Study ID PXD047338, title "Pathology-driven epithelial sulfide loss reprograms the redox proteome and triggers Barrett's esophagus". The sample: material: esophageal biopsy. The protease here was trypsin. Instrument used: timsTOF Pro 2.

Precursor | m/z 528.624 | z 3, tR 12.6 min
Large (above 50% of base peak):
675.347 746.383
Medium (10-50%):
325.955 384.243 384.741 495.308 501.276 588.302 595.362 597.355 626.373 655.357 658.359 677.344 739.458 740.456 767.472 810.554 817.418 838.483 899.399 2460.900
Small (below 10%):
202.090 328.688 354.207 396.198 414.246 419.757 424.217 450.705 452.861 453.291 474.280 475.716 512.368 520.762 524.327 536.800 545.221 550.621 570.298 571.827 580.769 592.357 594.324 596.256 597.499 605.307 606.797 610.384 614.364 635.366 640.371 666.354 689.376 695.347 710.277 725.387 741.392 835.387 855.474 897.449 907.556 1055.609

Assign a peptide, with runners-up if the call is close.
RKPASGGLAASSSAPAR
Confidence: 99%

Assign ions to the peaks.
746.383 = y8; 675.347 = y7; 588.302 = y6; 838.483 = b9; 501.276 = y5; 817.418 = y9; 597.355 = b6; 453.291 = b4; 414.246 = y4; 570.298 = y6-H2O

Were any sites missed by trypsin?
The number of missed sites is 1: after R1.